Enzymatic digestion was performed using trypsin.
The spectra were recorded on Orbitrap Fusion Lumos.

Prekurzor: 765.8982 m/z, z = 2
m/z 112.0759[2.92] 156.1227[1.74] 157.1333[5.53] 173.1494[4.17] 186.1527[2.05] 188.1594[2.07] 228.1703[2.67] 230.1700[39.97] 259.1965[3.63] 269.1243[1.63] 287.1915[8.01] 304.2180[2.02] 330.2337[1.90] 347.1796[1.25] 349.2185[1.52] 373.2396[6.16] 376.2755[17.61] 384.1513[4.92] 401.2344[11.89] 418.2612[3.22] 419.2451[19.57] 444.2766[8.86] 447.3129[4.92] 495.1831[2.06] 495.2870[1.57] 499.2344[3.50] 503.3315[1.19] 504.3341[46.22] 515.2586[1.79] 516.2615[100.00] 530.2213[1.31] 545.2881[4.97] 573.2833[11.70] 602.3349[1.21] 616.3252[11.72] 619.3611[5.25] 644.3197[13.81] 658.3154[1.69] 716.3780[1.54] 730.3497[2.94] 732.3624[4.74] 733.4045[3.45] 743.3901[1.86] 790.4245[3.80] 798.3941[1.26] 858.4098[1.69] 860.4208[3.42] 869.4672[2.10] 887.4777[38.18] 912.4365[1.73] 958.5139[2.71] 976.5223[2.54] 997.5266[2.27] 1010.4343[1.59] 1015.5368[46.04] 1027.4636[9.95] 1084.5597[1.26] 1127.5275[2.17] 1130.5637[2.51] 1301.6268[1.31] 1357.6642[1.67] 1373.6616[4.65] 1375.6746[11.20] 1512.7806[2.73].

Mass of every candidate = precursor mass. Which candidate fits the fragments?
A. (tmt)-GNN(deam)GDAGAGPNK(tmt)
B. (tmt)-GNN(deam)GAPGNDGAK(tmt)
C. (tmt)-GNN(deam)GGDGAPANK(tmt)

B fits best. Matched b and y ions by option: 8 for A, 18 for B and 8 for C.

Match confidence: 0.99
Ions assigned:
| m/z | ion |
|---|---|
| 516.2615 | b3 |
| 504.3341 | y3 |
| 1015.5368 | y9 |
| 230.1700 | whole tag |
| 887.4777 | y7 |
| 376.2755 | y1 |
| 644.3197 | b5 |
| 401.2344 | b2 |
| 616.3252 | a5 |
| 573.2833 | b4 |
| 1027.4636 | b9 |
| 287.1915 | b1 |
| 373.2396 | a2 |
| 619.3611 | y4 |
| 545.2881 | a4 |
| 447.3129 | y2 |
| 384.1513 | internal PGND |
| 790.4245 | y6 |
| 259.1965 | a1 |
| 499.2344 | b3-NH3 |
| 733.4045 | y5 |
| 958.5139 | y8 |
| 1130.5637 | y10 |
| 997.5266 | y9-H2O |
| 869.4672 | y7-H2O |
| 912.4365 | b8 |
| 269.1243 | internal PGN |
| 1010.4343 | b9-NH3 |
| 716.3780 | y5-NH3 |
| 798.3941 | b7 |
| 602.3349 | y4-NH3 |